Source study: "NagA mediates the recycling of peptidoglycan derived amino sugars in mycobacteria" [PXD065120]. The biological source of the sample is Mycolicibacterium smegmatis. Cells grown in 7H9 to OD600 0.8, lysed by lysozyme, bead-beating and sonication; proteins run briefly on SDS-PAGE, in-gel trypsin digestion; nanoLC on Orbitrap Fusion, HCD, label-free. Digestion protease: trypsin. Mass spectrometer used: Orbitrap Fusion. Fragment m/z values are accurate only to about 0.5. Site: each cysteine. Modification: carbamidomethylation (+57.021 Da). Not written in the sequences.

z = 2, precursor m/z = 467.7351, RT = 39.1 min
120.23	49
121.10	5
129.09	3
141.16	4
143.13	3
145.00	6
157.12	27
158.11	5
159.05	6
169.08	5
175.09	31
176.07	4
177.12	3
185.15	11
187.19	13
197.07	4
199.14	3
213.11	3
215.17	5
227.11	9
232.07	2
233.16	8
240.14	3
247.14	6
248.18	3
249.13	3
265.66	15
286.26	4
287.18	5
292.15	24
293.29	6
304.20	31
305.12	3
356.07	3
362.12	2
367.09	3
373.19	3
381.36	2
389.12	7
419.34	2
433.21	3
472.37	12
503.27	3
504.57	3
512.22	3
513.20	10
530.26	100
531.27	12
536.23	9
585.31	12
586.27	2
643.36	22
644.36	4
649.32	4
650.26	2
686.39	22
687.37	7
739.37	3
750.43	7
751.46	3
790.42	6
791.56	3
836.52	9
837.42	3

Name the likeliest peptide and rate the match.
SGFLPEER, 99%

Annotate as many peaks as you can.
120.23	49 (F immonium)
121.10	5 (?)
129.09	3 (?)
141.16	4 (?)
143.13	3 (?)
145.00	6 (b2)
157.12	27 (y1-H2O)
158.11	5 (?)
159.05	6 (?)
169.08	5 (?)
175.09	31 (y1)
176.07	4 (?)
177.12	3 (?)
185.15	11 (?)
187.19	13 (?)
197.07	4 (?)
199.14	3 (?)
213.11	3 (?)
215.17	5 (?)
227.11	9 (?)
232.07	2 (?)
233.16	8 (?)
240.14	3 (?)
247.14	6 (?)
248.18	3 (?)
249.13	3 (?)
265.66	15 (y4++)
286.26	4 (?)
287.18	5 (y2-NH3)
292.15	24 (b3)
293.29	6 (?)
304.20	31 (y2)
305.12	3 (?)
356.07	3 (?)
362.12	2 (?)
367.09	3 (?)
373.19	3 (?)
381.36	2 (?)
389.12	7 (?)
419.34	2 (?)
433.21	3 (y3)
472.37	12 (?)
503.27	3 (?)
504.57	3 (?)
512.22	3 (y4-H2O)
513.20	10 (y4-NH3)
530.26	100 (y4)
531.27	12 (y4 13C)
536.23	9 (?)
585.31	12 (?)
586.27	2 (?)
643.36	22 (y5)
644.36	4 (y5 13C)
649.32	4 (?)
650.26	2 (?)
686.39	22 (?)
687.37	7 (?)
739.37	3 (?)
750.43	7 (?)
751.46	3 (?)
790.42	6 (y6)
791.56	3 (y6 13C)
836.52	9 (?)
837.42	3 (?)

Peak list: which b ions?
b2 and b3.